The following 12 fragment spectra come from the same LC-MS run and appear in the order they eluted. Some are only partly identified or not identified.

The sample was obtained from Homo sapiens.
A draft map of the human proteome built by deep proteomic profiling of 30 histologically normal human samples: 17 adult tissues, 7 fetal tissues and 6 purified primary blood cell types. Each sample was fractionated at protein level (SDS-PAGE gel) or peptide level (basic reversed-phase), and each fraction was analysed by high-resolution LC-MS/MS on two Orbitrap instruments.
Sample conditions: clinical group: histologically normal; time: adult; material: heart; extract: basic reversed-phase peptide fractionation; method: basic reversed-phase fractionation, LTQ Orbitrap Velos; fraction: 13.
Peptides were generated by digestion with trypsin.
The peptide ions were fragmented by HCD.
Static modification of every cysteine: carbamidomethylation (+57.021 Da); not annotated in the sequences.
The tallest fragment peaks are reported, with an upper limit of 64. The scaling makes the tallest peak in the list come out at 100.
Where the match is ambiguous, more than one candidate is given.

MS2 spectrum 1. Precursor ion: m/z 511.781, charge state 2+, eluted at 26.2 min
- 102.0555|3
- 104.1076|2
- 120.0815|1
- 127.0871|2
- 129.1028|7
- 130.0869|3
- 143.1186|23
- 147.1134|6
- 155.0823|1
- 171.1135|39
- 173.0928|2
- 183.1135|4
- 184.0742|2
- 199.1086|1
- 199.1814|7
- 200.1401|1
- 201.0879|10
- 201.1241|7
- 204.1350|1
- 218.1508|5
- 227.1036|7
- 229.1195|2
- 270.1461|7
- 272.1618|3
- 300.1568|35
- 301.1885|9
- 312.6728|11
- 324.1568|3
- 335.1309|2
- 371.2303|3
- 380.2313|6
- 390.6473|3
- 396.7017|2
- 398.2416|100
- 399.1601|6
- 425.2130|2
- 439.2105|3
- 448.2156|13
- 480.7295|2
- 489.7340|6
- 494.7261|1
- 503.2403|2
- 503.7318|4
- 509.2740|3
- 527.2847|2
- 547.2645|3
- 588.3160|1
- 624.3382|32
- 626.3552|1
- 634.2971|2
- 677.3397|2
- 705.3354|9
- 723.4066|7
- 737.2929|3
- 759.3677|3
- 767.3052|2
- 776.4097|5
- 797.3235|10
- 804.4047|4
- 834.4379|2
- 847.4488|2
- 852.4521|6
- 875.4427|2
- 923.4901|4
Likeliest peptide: VAEVPQ(deam)PPGK
Est. probability: 99%
Bonds covered: 9 of 9; From protein: Titin (TTN, Q8WZ42); Residues: 24054-24063
Ions assigned: 147.1134 y1 | 204.1350 y2 | 301.1885 y3 | 398.2416 y4 | 527.2847 y5 | 624.3382 y6 | 312.6728 y6^2 | 723.4066 y7 | 852.4521 y8 | 923.4901 y9 | 171.1135 b2 | 300.1568 b3 | 129.1028 y1-18 | 130.0869 y1-17 | 380.2313 y4-18 | 834.4379 y8-18 | 143.1186 a2 | 272.1618 a3 | 127.0871 internal-PG-28 | 155.0823 internal-PG | 173.0928 internal-AE-28 | 199.1086 internal-PQ(deam)-28 | 201.0879 internal-AE | 201.1241 internal-EV-28 | 227.1036 internal-PQ(deam) | 229.1195 internal-EV | 324.1568 internal-PQ(deam)P | 102.0555 immonium E

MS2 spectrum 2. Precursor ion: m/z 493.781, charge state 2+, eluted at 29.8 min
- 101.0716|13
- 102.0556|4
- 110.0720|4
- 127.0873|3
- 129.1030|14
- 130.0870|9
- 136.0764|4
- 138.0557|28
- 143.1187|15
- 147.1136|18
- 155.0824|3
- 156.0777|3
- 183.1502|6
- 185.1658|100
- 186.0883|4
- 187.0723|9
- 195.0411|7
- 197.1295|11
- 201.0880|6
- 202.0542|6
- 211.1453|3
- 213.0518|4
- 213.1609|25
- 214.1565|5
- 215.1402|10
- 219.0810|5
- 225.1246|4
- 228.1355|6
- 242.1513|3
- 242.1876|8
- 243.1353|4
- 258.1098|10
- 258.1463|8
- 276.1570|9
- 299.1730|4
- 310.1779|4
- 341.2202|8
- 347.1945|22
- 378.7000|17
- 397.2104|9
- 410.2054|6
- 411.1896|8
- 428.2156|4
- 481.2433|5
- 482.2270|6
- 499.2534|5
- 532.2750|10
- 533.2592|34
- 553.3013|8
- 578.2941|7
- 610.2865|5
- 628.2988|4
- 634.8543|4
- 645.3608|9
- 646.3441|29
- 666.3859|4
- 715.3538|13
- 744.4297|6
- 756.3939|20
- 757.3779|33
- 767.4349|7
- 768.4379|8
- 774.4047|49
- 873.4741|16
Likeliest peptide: LVQLGQ(deam)AEK
Est. probability: 99%
Bonds covered: 7 of 8; From protein: Ubiquinone biosynthesis protein COQ9, mitochondrial (COQ9, O75208); Residues: 167-175
Ions assigned: 147.1136 y1 | 276.1570 y2 | 347.1945 y3 | 533.2592 y5 | 646.3441 y6 | 774.4047 y7 | 873.4741 y8 | 213.1609 b2 | 341.2202 b3 | 129.1030 y1-18 | 130.0870 y1-17 | 258.1463 y2-18 | 756.3939 y7-18 | 757.3779 y7-17 | 378.7000 y7-18^2 | 185.1658 a2 | 187.0723 internal-GQ(deam) | 201.0880 internal-Q(deam)A | 214.1565 internal-QL-28 | 228.1355 internal-VQ | 242.1513 internal-QL | 258.1098 internal-GQ(deam)A | 299.1730 internal-QLG | 428.2156 internal-QLGQ(deam) | 101.0716 immonium Q | 102.0556 immonium E

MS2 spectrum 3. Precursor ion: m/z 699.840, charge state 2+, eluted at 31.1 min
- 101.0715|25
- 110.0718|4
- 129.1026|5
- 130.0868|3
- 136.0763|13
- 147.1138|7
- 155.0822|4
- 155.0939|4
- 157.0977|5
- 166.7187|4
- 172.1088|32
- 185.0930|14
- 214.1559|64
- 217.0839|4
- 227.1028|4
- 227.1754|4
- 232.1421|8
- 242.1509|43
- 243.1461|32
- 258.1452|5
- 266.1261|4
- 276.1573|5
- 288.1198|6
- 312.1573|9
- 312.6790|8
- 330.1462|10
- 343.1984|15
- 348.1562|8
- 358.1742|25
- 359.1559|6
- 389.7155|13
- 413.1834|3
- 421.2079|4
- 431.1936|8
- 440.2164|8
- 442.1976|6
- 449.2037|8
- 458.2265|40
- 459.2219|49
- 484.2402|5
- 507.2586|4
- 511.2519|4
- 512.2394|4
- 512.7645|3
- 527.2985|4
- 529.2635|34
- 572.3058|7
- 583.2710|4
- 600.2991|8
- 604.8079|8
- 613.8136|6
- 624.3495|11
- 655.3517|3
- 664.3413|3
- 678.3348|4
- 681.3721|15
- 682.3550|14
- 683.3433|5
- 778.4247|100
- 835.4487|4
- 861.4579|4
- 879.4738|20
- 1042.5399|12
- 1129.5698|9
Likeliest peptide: (carb)-EPSYTPGPPSAPR
Est. probability: 99%
Bonds covered: 8 of 12; From protein: Titin (TTN, Q8WZ42); Residues: 30264-30276
Ions assigned: 527.2985 y5 | 624.3495 y6 | 312.6790 y6^2 | 681.3721 y7 | 778.4247 y8 | 389.7155 y8^2 | 879.4738 y9 | 1042.5399 y10 | 1129.5698 y11 | 613.8136 y12^2 | 664.3413 y7-17 | 861.4579 y9-18 | 512.7645 y10-18^2 | 604.8079 y12-18^2 | 330.1462 internal-PSY-18 | 348.1562 internal-PSY | 449.2037 internal-PSYT | 507.2586 internal-PGPPSA | 136.0763 immonium Y

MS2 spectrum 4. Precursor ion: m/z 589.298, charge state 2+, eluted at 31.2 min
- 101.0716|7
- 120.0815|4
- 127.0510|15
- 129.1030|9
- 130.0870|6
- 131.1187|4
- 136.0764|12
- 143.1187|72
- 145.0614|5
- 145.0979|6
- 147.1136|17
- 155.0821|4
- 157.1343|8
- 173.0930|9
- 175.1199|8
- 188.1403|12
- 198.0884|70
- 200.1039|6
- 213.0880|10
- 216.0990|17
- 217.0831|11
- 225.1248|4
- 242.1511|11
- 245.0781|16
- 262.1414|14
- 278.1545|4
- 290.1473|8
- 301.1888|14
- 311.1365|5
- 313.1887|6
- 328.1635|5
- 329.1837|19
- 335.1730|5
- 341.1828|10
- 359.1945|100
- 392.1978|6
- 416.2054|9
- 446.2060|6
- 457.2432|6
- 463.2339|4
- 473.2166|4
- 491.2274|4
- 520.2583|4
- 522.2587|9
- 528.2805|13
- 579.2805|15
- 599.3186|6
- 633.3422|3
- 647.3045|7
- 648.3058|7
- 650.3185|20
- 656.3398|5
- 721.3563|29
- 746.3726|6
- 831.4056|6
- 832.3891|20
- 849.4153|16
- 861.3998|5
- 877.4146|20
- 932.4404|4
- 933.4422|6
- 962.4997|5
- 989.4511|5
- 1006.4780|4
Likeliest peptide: (carb)-TAIQAAGYPDK
Est. probability: 99%
Bonds covered: 10 of 10; From protein: Beta-enolase (ENO3, P13929); Residues: 229-239
Ions assigned: 147.1136 y1 | 262.1414 y2 | 359.1945 y3 | 522.2587 y4 | 579.2805 y5 | 290.1473 y5^2 | 650.3185 y6 | 721.3563 y7 | 849.4153 y8 | 962.4997 y9 | 145.0614 b1 | 216.0990 b2 | 329.1837 b3 | 457.2432 b4 | 528.2805 b5 | 599.3186 b6 | 656.3398 b7 | 129.1030 y1-18 | 130.0870 y1-17 | 341.1828 y3-18 | 831.4056 y8-18 | 832.3891 y8-17 | 416.2054 y8-18^2 | 198.0884 b2-18 | 301.1888 a3 | 200.1039 internal-QA | 213.0880 internal-PD | 242.1511 internal-IQ | 313.1887 internal-AIQ | 328.1635 internal-QAAG | 101.0716 immonium Q | 136.0764 immonium Y

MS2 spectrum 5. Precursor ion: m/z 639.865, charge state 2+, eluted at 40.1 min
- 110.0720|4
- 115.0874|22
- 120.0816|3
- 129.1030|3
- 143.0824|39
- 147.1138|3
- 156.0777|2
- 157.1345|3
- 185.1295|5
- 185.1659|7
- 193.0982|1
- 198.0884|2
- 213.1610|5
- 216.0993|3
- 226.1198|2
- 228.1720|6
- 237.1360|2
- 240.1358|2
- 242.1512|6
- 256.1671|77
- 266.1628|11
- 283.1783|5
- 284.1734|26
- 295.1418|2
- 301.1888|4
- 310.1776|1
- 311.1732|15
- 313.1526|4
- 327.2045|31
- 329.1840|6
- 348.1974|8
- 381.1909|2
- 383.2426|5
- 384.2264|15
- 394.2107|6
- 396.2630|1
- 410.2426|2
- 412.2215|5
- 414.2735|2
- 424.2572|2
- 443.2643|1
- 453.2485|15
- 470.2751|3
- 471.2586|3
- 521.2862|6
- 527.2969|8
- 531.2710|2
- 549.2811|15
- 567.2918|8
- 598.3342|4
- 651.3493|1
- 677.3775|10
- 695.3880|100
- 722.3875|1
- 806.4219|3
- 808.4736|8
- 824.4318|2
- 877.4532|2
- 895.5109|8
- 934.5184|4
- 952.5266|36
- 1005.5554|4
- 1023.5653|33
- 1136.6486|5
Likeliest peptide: (carb)-VIAGSIPAGSVHK
Est. probability: 99%
Bonds covered: 12 of 12; From protein: Xin actin-binding repeat-containing protein 1 (XIRP1, Q702N8); Residues: 715-727
Ions assigned: 147.1138 y1 | 284.1734 y2 | 383.2426 y3 | 470.2751 y4 | 527.2969 y5 | 598.3342 y6 | 695.3880 y7 | 348.1974 y7^2 | 808.4736 y8 | 895.5109 y9 | 952.5266 y10 | 1023.5653 y11 | 1136.6486 y12 | 143.0824 b1 | 256.1671 b2 | 327.2045 b3 | 384.2264 b4 | 471.2586 b5 | 129.1030 y1-18 | 266.1628 y2-18 | 677.3775 y7-18 | 934.5184 y10-18 | 1005.5554 y11-18 | 453.2485 b5-18 | 115.0874 a1 | 228.1720 a2 | 443.2643 a5 | 157.1345 internal-IA-28 | 185.1295 internal-IA | 198.0884 internal-AGS-18 | 216.0993 internal-AGS | 226.1198 internal-PAG | 237.1360 internal-VH | 242.1512 internal-IAG | 313.1526 internal-PAGS | 329.1840 internal-IAGS | 381.1909 internal-GSVH | 412.2215 internal-PAGSV | 549.2811 internal-PAGSVH | 110.0720 immonium H

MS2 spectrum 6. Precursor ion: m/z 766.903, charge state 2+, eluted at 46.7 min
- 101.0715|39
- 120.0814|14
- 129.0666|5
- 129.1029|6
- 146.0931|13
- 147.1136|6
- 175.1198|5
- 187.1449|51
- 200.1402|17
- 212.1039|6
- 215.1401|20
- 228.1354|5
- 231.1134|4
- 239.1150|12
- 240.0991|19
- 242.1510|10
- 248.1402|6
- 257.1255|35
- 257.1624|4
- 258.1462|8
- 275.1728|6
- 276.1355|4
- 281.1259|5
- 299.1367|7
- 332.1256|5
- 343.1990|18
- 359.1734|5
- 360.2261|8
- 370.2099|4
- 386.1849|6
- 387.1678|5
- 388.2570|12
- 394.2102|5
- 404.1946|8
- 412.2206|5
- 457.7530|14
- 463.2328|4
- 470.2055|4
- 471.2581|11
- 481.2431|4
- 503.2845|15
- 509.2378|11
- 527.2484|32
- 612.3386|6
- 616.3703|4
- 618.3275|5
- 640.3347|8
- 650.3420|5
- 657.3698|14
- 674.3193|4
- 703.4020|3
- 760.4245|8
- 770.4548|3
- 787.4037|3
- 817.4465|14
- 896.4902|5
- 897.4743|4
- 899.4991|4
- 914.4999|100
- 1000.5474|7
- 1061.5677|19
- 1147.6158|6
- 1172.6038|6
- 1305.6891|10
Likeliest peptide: TLQQFPGGSIDLQK via the M+1 peak
Est. probability: 85%
Also possible: TLQQ(deam)FPGGSIDLQK [5%]
Bonds covered: 12 of 13; From protein: Ethylmalonyl-CoA decarboxylase (ECHDC1, Q9NTX5); Residues: 46-59
Ions assigned (top candidate): 147.1136 y1 | 275.1728 y2 | 388.2570 y3 | 503.2845 y4 | 616.3703 y5 | 703.4020 y6 | 760.4245 y7 | 817.4465 y8 | 914.4999 y9 | 457.7530 y9^2 | 1061.5677 y10 | 215.1401 b2 | 343.1990 b3 | 471.2581 b4 | 618.3275 b5 | 129.1029 y1-18 | 257.1624 y2-18 | 258.1462 y2-17 | 896.4902 y9-18 | 897.4743 y9-17 | 1172.6038 y11-17 | 650.3420 y12-18^2 | 187.1449 a2 | 212.1039 internal-PGG | 242.1510 internal-LQ | 248.1402 internal-QF-28 | 257.1255 internal-QQ | 276.1355 internal-QF | 299.1367 internal-PGGS | 359.1734 internal-FPGG | 370.2099 internal-LQQ | 404.1946 internal-QQF | 412.2206 internal-PGGSI | 527.2484 internal-PGGSID | 101.0715 immonium Q | 120.0814 immonium F

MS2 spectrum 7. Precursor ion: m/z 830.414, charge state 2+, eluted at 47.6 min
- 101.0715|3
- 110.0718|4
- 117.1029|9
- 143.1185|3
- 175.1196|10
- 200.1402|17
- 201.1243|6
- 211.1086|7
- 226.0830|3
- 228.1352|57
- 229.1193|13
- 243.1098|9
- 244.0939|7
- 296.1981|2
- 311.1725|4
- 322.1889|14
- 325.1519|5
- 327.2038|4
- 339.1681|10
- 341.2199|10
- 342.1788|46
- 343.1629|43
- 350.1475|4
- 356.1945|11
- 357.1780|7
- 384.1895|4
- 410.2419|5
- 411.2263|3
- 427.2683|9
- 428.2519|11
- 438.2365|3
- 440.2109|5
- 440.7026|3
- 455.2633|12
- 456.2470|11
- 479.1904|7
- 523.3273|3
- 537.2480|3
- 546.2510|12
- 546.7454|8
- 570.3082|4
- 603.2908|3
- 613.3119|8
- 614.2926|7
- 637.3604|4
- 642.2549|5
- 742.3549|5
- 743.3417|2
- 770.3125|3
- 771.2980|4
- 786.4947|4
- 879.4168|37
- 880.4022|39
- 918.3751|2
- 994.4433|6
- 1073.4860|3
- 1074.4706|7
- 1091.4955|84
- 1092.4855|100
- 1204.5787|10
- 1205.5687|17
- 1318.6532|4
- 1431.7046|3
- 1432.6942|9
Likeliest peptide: VQN(deam)LLPDHEYQFR
Est. probability: 70%
Also possible: VQNLLPDHEYQ(deam)FR [25%]
From protein: Titin (TTN, Q8WZ42); Residues: 19384-19396
Ions assigned (top candidate): 175.1196 y1 | 322.1889 y2 | 613.3119 y4 | 742.3549 y5 | 879.4168 y6 | 440.2109 y6^2 | 994.4433 y7 | 1091.4955 y8 | 546.2510 y8^2 | 1204.5787 y9 | 1432.6942 y11 | 228.1352 b2 | 343.1629 b3 | 456.2470 b4 | 1073.4860 y8-18 | 1074.4706 y8-17 | 537.2480 y8-18^2 | 211.1086 b2-17 | 325.1519 b3-18 | 438.2365 b4-18 | 200.1402 a2 | 428.2519 a4 | 201.1243 internal-N(deam)L-28 | 229.1193 internal-N(deam)L | 244.0939 internal-QN(deam) | 350.1475 internal-PDH | 357.1780 internal-QN(deam)L | 479.1904 internal-PDHE | 642.2549 internal-PDHEY | 770.3125 internal-PDHEYQ | 101.0715 immonium Q | 110.0718 immonium H

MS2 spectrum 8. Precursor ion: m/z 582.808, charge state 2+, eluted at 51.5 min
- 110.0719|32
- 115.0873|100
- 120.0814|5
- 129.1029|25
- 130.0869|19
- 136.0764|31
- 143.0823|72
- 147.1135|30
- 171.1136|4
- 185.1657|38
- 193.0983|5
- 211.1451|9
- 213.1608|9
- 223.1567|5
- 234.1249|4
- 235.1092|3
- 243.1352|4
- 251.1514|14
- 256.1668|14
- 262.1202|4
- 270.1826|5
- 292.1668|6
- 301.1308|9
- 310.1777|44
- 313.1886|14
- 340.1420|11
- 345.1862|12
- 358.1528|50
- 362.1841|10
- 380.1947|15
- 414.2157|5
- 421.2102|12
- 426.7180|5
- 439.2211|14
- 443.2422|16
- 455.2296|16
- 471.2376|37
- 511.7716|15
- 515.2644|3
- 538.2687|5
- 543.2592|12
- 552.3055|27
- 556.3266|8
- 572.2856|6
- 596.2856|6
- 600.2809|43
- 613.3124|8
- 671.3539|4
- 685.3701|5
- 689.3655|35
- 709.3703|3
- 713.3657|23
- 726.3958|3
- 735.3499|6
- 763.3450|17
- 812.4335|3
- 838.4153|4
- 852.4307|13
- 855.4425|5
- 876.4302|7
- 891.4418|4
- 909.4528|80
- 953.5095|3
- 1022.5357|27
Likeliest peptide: (carb)-VIGYHLEYK
Est. probability: 99%
Bonds covered: 8 of 8; From protein: Titin (TTN, Q8WZ42); Residues: 26545-26553
Ions assigned: 147.1135 y1 | 310.1777 y2 | 439.2211 y3 | 552.3055 y4 | 689.3655 y5 | 345.1862 y5^2 | 852.4307 y6 | 426.7180 y6^2 | 909.4528 y7 | 455.2296 y7^2 | 1022.5357 y8 | 511.7716 y8^2 | 143.0823 b1 | 256.1668 b2 | 313.1886 b3 | 613.3124 b5 | 726.3958 b6 | 855.4425 b7 | 129.1029 y1-18 | 130.0869 y1-17 | 292.1668 y2-18 | 421.2102 y3-18 | 671.3539 y5-18 | 891.4418 y7-18 | 115.0873 a1 | 171.1136 internal-IG | 223.1567 internal-HL-28 | 243.1352 internal-LE | 251.1514 internal-HL | 301.1308 internal-YH | 358.1528 internal-GYH | 362.1841 internal-HLE-18 | 380.1947 internal-HLE | 414.2157 internal-YHL | 471.2376 internal-IGYH | 543.2592 internal-YHLE | 110.0719 immonium H | 136.0764 immonium Y

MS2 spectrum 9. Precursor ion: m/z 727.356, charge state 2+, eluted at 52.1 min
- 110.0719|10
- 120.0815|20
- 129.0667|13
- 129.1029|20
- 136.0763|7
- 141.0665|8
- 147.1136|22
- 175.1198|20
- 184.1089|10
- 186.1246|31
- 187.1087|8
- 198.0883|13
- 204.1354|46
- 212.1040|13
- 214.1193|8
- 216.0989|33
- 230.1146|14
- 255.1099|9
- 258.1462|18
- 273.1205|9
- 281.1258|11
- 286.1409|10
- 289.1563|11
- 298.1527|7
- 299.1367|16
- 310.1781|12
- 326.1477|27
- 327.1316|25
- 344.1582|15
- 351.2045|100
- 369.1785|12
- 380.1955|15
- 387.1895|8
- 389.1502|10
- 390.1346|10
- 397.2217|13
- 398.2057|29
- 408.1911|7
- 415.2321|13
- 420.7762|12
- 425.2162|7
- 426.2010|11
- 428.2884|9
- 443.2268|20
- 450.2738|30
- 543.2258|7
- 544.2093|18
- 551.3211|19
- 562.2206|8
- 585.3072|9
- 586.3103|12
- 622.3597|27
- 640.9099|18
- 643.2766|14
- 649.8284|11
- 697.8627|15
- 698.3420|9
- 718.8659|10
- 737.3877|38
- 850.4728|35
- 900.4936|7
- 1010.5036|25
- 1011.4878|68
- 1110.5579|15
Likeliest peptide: AGTNVCLDATVFGK via the M+1 peak
Est. probability: 75%
Also possible: AGTN(deam)VCLDATVFGK [10%]
From protein: Titin (TTN, Q8WZ42); Residues: 20236-20249
Ions assigned (top candidate): 147.1136 y1 | 204.1354 y2 | 351.2045 y3 | 450.2738 y4 | 551.3211 y5 | 622.3597 y6 | 737.3877 y7 | 850.4728 y8 | 1010.5036 y9 | 129.0667 b2 | 230.1146 b3 | 344.1582 b4 | 443.2268 b5 | 129.1029 y1-18 | 186.1246 y2-18 | 187.1087 y2-17 | 212.1040 b3-18 | 326.1477 b4-18 | 327.1316 b4-17 | 425.2162 b5-18 | 426.2010 b5-17 | 415.2321 a5 | 198.0883 internal-TN-18 | 214.1193 internal-NV | 216.0989 internal-TN | 255.1099 internal-GTN-18 | 273.1205 internal-GTN | 387.1895 internal-DATV | 389.1502 internal-CLD | 120.0815 immonium F

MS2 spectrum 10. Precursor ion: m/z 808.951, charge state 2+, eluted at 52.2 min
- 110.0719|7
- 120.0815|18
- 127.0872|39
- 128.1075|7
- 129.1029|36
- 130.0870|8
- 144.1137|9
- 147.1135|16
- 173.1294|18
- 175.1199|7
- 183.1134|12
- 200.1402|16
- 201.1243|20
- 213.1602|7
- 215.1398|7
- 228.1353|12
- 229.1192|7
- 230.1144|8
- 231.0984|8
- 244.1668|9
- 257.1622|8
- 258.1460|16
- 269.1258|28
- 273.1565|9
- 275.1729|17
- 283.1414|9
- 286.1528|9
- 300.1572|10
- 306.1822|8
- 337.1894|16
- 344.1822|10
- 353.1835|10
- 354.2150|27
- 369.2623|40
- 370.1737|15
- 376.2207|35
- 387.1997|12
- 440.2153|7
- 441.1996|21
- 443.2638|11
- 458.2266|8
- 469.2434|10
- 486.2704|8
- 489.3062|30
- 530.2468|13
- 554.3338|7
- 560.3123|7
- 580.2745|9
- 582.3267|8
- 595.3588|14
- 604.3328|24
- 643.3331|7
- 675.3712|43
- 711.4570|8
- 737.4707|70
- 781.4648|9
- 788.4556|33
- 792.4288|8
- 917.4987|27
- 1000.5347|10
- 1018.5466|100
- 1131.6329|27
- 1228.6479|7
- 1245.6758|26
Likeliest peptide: VTK(carb)NITEIADLTQK
Est. probability: 50%
Also possible: (carb)-VTKNITEIADLTQK [45%]
From protein: Troponin I, cardiac muscle (TNNI3, P19429); Residues: 118-131
Ions assigned (top candidate): 147.1135 y1 | 275.1729 y2 | 376.2207 y3 | 489.3062 y4 | 604.3328 y5 | 675.3712 y6 | 788.4556 y7 | 917.4987 y8 | 1018.5466 y9 | 1131.6329 y10 | 1245.6758 y11 | 201.1243 b2 | 486.2704 b4 | 129.1029 y1-18 | 130.0870 y1-17 | 257.1622 y2-18 | 258.1460 y2-17 | 1000.5347 y9-18 | 1228.6479 y11-17 | 183.1134 b2-18 | 354.2150 b3-18 | 469.2434 b4-17 | 582.3267 b5-17 | 173.1294 a2 | 200.1402 internal-NI-28 | 215.1398 internal-IT | 228.1353 internal-NI | 229.1192 internal-DL | 230.1144 internal-TQ | 231.0984 internal-TE | 273.1565 internal-TK(carb) | 286.1528 internal-K(carb)N | 300.1572 internal-IAD | 344.1822 internal-ITE | 387.1997 internal-TK(carb)N | 458.2266 internal-NITE

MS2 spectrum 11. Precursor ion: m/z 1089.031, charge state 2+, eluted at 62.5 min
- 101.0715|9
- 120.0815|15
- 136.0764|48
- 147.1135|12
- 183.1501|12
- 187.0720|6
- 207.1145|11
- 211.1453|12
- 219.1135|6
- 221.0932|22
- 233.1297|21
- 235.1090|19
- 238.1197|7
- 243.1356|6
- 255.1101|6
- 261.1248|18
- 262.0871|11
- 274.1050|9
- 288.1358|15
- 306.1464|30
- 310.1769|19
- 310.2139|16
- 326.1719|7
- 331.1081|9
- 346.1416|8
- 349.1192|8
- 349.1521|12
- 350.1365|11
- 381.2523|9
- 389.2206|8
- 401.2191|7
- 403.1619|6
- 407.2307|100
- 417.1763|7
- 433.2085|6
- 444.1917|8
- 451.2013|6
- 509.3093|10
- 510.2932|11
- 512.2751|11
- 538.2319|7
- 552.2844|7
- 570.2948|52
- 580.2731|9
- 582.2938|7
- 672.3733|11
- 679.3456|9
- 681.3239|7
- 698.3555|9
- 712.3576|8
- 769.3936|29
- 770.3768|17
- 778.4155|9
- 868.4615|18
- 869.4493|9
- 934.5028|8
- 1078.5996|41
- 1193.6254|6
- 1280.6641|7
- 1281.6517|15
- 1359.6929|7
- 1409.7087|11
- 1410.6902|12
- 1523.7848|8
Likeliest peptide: YGQ(deam)SFALESDPIVAQYPYK
Est. probability: 95%
Bonds covered: 13 of 18; From protein: Titin (TTN, Q8WZ42); Residues: 24330-24348
Ions assigned: 147.1135 y1 | 310.1769 y2 | 407.2307 y3 | 570.2948 y4 | 698.3555 y5 | 769.3936 y6 | 868.4615 y7 | 1078.5996 y9 | 1193.6254 y10 | 1280.6641 y11 | 1409.7087 y12 | 221.0932 b2 | 350.1365 b3 | 389.2206 y3-18 | 552.2844 y4-18 | 681.3239 y5-17 | 183.1501 internal-PI-28 | 187.0720 internal-GQ(deam) | 207.1145 internal-SF-28 | 211.1453 internal-PI | 219.1135 internal-FA | 233.1297 internal-YP-28 | 235.1090 internal-SF | 243.1356 internal-LE | 261.1248 internal-YP | 274.1050 internal-GQ(deam)S | 288.1358 internal-SFA-18 | 306.1464 internal-SFA | 310.2139 internal-PIV | 326.1719 internal-DPI | 381.2523 internal-PIVA | 509.3093 internal-PIVAQ | 672.3733 internal-PIVAQY | 101.0715 immonium Q | 120.0815 immonium F | 136.0764 immonium Y

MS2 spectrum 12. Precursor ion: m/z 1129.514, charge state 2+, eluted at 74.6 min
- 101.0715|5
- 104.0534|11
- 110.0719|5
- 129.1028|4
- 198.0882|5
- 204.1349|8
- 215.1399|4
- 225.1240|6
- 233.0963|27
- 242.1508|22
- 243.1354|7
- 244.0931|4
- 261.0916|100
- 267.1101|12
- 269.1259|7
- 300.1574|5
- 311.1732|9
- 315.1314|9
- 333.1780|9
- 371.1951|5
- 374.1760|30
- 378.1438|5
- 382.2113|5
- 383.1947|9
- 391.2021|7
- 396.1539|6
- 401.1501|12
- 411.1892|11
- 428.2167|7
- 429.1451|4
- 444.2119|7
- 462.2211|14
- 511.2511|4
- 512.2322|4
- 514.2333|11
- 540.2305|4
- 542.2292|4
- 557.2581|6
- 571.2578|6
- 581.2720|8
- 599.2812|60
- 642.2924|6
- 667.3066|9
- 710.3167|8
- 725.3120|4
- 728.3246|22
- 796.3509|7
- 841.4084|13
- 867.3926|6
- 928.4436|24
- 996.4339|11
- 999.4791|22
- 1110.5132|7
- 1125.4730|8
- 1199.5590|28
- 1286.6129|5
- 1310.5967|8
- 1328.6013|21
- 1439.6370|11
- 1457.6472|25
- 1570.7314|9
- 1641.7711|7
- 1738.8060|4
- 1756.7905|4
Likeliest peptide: (ac)-SELQTSLEEAEASLEHEEGK
Est. probability: 90%
Bonds covered: 12 of 19; From protein: Myosin-4 (MYH4, Q9Y623); Residues: 1542-1561
Ions assigned: 204.1349 y2 | 333.1780 y3 | 462.2211 y4 | 599.2812 y5 | 728.3246 y6 | 841.4084 y7 | 928.4436 y8 | 999.4791 y9 | 1199.5590 y11 | 1328.6013 y12 | 1457.6472 y13 | 1570.7314 y14 | 129.1028 y1-18 | 444.2119 y4-18 | 581.2720 y5-18 | 710.3167 y6-18 | 1110.5132 y10-18 | 1310.5967 y12-18 | 1439.6370 y13-18 | 215.1399 internal-EL-28 | 225.1240 internal-EL-18 | 242.1508 internal-LQ | 243.1354 internal-EL | 267.1101 internal-EH | 371.1951 internal-ELQ | 378.1438 internal-EHE-18 | 396.1539 internal-EHE | 101.0715 immonium Q | 110.0719 immonium H